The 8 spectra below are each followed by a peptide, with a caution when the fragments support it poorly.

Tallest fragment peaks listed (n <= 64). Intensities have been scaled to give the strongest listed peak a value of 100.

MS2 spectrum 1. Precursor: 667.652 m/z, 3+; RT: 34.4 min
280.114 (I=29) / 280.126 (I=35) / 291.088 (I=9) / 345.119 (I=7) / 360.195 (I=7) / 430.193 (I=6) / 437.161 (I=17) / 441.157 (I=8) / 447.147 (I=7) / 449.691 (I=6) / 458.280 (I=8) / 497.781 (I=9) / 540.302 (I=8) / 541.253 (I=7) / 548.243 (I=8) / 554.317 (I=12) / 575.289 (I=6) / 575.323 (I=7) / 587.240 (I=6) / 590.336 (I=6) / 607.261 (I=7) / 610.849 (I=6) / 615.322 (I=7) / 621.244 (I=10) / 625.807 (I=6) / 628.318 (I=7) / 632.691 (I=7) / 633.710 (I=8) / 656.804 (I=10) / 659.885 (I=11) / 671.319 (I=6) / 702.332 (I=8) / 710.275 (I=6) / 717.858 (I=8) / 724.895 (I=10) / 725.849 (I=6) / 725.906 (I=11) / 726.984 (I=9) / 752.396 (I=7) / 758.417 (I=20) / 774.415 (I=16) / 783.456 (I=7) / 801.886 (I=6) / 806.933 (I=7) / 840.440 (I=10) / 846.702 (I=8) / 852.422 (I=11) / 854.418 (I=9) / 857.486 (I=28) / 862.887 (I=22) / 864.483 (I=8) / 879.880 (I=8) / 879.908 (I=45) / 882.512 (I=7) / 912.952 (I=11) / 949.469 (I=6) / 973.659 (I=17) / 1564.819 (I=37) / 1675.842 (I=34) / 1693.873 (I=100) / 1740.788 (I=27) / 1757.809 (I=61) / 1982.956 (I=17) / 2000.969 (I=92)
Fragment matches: {"y7": 758.417, "y8 +V": 857.486, "y9++ +H": 497.781, "y10++ +I": 554.317, "y14": 1564.819, "y15 +E": 1693.873, "b3 +C(cam)FE": 437.161, "b15": 1757.809, "y15-H2O": 1675.842, "b15-NH3": 1740.788, "a2": 280.114, "prec": 2000.969}
Peptide matches:
  C(cam)FEDNDIIHVN(deam)GKVDPK | 0.45

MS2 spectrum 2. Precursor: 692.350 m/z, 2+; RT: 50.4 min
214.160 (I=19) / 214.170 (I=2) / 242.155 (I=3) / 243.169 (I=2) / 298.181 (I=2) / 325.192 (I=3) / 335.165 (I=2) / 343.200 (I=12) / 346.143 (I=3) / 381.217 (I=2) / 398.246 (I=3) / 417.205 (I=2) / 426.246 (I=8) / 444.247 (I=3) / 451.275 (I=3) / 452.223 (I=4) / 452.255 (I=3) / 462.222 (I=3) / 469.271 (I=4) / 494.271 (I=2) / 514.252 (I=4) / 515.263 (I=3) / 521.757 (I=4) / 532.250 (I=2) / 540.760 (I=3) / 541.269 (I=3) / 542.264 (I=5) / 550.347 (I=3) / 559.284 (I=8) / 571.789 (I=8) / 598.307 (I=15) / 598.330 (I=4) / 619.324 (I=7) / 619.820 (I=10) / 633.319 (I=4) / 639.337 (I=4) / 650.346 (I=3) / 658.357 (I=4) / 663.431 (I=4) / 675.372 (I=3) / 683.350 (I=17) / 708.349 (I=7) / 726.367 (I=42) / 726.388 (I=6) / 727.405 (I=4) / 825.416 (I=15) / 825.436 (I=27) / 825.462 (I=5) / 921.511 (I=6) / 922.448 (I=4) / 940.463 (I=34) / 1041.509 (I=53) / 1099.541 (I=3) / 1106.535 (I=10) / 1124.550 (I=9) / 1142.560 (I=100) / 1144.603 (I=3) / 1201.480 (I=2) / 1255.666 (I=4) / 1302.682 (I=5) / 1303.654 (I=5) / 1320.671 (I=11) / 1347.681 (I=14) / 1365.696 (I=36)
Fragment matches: {"y4": 598.307, "y5 +Q": 726.367, "y6 +V": 825.416, "y7 +D": 940.463, "y8 +T": 1041.509, "y9 +T": 1142.560, "y9++": 571.789, "y10 +L": 1255.666, "b2 +(cam)-AL": 242.155, "b3 +T": 343.200, "b4 +T": 444.247, "b5 +D": 559.284, "b6 +V": 658.357, "y3-NH3": 452.223, "y5-H2O": 708.349, "y7-H2O": 922.448, "y7-NH3++": 462.222, "y9-H2O": 1124.550, "y10-H2O++": 619.324, "y10-NH3++": 619.820, "b3-H2O": 325.192, "b4-H2O": 426.246, "b5-H2O": 541.269, "a2": 214.160, "prec-H2O++": 683.350, "int(TTDV)": 417.205}
Peptide matches:
  (cam)-ALTTDVQEFFR | 0.70

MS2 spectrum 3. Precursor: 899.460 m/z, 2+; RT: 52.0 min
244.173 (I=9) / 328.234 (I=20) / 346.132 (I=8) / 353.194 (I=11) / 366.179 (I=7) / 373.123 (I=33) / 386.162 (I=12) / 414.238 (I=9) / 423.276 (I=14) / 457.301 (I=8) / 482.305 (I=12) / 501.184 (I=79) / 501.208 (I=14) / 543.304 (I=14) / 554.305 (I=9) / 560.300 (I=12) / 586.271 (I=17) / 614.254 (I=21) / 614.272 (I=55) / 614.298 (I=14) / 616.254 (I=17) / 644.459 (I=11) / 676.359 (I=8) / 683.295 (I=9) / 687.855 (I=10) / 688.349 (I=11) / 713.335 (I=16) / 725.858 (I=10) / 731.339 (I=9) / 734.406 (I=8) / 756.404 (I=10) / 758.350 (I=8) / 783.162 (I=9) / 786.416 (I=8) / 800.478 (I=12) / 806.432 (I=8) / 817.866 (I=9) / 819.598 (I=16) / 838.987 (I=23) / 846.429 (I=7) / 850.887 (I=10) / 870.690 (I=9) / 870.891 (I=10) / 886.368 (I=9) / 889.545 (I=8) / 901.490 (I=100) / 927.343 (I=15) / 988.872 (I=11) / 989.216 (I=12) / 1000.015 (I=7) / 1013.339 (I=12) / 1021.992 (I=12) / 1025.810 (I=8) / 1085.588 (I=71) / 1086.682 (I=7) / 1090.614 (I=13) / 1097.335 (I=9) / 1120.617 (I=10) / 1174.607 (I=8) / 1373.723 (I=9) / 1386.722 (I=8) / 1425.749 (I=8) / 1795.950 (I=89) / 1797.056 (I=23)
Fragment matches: {"y8": 901.490, "y10 +PS": 1085.588, "y10++": 543.304, "b4": 373.123, "b5 +Q": 501.184, "b6 +I": 614.254, "b7 +V": 713.335, "y4-H2O": 414.238, "a6": 586.271}
Peptide matches:
  C(pyrocam)TGAQIVPSIDQLTSPK | 0.35

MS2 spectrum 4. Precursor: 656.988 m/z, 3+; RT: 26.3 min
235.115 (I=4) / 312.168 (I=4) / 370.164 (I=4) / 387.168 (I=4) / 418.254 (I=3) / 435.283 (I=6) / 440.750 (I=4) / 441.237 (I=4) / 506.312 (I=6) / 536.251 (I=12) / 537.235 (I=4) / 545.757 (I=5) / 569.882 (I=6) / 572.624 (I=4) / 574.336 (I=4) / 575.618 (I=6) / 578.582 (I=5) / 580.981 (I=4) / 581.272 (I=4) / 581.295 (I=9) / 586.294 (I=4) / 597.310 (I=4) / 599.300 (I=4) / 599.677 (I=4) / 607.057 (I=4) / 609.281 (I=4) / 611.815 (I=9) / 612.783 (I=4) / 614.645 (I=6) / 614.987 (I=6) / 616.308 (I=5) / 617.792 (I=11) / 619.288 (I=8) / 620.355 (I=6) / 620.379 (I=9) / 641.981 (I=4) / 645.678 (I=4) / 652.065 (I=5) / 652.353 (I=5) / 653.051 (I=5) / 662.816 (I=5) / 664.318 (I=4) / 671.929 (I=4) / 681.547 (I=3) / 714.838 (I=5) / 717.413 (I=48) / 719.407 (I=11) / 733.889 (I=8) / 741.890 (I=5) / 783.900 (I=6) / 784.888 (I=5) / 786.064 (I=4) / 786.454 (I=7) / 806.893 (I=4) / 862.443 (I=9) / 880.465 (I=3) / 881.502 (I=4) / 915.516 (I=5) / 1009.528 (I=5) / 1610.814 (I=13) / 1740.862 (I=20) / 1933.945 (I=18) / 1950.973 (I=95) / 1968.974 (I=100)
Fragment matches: {"y3 +FIR": 435.283, "y4 +A": 506.312, "y5 +N": 620.355, "y6 +P": 717.413, "y7 +Y": 880.465, "y7++": 440.750, "y8 +E": 1009.528, "y11++ +C(cam)K(cam)K": 741.890, "y13 +EE": 1740.862, "y3-NH3": 418.254, "b8-H2O++": 536.251, "b9-H2O++": 617.792, "prec": 1968.974}
Peptide matches:
  EVEEC(cam)K(cam)KEYPNAFIR | 0.35
  EVEEC(cam)KK(cam)EYPNAFIR | 0.35
These differ only in where the modification sits.

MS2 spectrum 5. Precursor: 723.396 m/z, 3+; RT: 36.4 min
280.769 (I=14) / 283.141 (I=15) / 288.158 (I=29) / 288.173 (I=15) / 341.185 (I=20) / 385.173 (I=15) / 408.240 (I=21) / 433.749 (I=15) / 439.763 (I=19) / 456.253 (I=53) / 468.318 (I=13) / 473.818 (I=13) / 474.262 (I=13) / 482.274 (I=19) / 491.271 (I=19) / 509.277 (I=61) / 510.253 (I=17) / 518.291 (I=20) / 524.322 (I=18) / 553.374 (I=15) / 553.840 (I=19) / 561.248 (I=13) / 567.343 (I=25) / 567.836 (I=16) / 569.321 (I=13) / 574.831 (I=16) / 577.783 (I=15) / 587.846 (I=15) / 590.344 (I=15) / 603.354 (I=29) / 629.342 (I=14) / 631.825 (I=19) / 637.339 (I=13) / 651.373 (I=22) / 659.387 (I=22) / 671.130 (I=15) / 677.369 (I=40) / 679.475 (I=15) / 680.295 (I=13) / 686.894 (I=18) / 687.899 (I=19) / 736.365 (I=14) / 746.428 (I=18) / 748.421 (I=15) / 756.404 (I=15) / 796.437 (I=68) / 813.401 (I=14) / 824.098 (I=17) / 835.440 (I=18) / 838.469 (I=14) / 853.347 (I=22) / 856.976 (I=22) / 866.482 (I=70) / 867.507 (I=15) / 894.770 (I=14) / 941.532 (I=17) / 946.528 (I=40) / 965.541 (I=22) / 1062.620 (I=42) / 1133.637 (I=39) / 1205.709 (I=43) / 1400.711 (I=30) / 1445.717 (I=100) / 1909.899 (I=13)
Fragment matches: {"y3 +PTA": 288.158, "y5 +PA": 456.253, "y9": 796.437, "b6": 524.322, "b10": 866.482, "b10++": 433.749, "b11++ +P": 482.274, "b12 +V": 1062.620, "b13 +A": 1133.637, "b15++ +AP": 651.373, "b16++ +A": 686.894, "b20++": 856.976, "y4-H2O": 341.185, "int(PAPAAT)": 509.277}
Peptide matches:
  LAKGPGGDVAPVAAPAPAATPAPTA | 0.90

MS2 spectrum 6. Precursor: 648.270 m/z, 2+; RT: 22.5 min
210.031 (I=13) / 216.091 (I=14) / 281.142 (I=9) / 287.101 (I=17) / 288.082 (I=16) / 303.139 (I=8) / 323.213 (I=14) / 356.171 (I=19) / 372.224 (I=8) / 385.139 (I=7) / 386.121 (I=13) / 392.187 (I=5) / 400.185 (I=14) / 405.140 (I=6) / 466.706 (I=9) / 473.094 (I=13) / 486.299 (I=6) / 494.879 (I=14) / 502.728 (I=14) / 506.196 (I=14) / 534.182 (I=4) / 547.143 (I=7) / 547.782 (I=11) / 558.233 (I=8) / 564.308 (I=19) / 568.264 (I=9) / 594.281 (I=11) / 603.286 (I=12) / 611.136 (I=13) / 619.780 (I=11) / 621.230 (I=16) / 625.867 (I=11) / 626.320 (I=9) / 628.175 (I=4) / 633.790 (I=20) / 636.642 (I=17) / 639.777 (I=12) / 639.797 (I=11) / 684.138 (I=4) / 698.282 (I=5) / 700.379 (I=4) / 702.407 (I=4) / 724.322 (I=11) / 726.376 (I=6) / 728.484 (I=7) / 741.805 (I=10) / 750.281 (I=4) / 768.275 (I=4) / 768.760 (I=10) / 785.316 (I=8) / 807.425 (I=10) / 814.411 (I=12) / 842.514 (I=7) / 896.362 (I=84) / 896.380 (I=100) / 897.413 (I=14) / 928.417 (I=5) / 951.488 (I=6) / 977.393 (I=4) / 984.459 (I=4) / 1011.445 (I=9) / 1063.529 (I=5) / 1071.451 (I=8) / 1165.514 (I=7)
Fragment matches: no ion series assigned
Peptide matches: none found

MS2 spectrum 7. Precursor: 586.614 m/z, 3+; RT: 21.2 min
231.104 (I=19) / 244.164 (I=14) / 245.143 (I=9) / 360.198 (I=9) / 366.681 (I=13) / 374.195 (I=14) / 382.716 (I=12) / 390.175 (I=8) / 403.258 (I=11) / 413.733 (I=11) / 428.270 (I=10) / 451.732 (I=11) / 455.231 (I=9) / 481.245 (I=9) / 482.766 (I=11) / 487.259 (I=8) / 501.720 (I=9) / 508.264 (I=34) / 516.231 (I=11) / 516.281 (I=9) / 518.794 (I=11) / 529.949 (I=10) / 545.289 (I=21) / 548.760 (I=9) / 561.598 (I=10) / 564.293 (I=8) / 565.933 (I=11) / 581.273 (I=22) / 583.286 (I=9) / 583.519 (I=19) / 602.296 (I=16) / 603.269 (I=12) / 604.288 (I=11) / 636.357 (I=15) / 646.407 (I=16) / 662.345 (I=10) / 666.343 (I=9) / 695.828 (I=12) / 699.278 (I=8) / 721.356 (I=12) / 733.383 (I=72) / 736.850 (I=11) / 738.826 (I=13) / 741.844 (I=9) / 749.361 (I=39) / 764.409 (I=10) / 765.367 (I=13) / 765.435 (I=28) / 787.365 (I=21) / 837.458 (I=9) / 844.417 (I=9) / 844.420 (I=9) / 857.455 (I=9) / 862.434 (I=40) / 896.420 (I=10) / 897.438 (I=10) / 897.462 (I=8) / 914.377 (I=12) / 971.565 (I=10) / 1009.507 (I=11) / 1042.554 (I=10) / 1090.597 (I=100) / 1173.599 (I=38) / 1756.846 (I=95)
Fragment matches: {"y5": 662.345, "y6 +A": 733.383, "y7 +E": 862.434, "y8 +F": 1009.507, "b5": 602.296, "b6 +F": 749.361, "b7 +F": 896.420, "b9++ +EA": 548.760, "b12++ +EKE": 741.844, "y4-NH3": 516.281, "y7-H2O": 844.417, "b4-H2O": 455.231, "a6": 721.356}
Peptide matches:
  K(cam)TEGEFFEAEKEEK | 0.20
  KTE(cam)GEFFEAEKEEK | 0.05
  (cam)-KTEGEFFEAEKEEK | 0.05
These differ only in where the modification sits.

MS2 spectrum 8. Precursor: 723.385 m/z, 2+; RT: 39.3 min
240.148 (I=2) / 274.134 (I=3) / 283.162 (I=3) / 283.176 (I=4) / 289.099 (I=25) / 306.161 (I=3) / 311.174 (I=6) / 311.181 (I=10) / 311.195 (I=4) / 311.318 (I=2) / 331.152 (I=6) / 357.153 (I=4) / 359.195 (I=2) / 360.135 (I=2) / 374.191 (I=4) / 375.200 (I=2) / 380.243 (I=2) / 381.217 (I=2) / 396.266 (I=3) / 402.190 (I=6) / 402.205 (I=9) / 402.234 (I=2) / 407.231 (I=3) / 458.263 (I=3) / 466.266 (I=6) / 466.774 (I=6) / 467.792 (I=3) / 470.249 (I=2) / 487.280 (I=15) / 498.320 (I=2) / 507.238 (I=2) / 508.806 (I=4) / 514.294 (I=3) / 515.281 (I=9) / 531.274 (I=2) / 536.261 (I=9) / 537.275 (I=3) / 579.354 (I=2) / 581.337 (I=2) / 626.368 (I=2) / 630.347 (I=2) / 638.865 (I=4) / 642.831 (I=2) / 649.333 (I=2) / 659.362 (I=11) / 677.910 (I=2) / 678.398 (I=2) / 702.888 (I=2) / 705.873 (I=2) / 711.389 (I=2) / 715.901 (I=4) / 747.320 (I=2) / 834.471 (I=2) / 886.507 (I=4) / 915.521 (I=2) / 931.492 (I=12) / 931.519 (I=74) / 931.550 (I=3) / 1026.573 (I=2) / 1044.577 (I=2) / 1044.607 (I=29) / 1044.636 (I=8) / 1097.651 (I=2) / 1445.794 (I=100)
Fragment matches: {"y2 +MR": 306.161, "y5 +IET": 649.333, "y7 +PK(cam)": 931.492, "y8 +L": 1044.577, "y10++ +C(cam)L": 659.362, "b3 +GAC(cam)": 289.099, "y8-H2O": 1026.573, "y8-NH3++": 514.294}
Peptide matches:
  GAC(cam)LLPK(cam)IETMR | 0.40

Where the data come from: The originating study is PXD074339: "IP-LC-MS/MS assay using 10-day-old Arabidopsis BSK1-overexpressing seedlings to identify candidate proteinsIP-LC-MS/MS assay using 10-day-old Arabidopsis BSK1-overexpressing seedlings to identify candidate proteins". Organism: Arabidopsis thaliana. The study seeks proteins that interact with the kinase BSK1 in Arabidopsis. The sample: material: seedlings; time: 10 days; extract: anti-GFP immunoprecipitation. Proteins were subjected to digestion with trypsin. Spectra were acquired by CID fragmentation; the instrument was timsTOF Pro.